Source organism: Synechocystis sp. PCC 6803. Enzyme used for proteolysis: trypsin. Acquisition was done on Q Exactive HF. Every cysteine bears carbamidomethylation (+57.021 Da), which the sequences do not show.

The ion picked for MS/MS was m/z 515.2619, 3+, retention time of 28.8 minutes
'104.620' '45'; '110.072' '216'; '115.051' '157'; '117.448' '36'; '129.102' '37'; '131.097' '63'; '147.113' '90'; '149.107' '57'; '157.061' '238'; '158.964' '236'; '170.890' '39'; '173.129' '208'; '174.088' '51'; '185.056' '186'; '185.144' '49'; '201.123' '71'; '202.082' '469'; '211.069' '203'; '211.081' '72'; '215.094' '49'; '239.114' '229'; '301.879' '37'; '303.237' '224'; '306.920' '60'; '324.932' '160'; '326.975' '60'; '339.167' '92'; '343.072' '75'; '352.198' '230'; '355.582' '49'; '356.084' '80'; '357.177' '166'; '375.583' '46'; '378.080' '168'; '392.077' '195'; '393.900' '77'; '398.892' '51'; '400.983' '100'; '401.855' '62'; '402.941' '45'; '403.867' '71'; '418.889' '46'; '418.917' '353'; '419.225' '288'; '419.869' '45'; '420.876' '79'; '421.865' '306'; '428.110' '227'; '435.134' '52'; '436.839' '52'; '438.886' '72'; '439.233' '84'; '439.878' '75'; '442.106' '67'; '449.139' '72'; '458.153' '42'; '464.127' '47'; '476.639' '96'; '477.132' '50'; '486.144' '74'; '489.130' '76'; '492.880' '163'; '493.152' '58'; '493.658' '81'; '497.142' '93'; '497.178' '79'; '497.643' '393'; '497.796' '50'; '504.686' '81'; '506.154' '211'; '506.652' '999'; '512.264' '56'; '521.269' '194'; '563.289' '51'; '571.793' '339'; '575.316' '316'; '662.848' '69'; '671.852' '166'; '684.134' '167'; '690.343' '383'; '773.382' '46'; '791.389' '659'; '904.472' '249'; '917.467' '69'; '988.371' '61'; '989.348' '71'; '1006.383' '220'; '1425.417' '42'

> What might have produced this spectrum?
SNSITHITN(+0.98)GVSGGAK (prob. 99%)

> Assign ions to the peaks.
mz,ion
147.113,y1
419.225,y5
575.316,y7
690.343,y8
791.389,y9
904.472,y10
521.269,y11^2
571.793,y12^2
671.852,y14^2
202.082,b2
129.102,y1-H2O
201.123,y2-NH3
773.382,y9-H2O
512.264,y11-H2O^2
662.848,y14-H2O^2
185.056,b2-NH3
174.088,a2
352.198,int ITH
439.233,int SITH
110.072,immonium H

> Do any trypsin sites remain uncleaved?
No.

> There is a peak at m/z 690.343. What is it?
The ion y8 accounts for m/z 690.343: the last 8 residues (NGVSGGAK), charge 1+.

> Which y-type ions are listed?
y1, y5, y7, y8, y9, y10, y11, y12 and y14.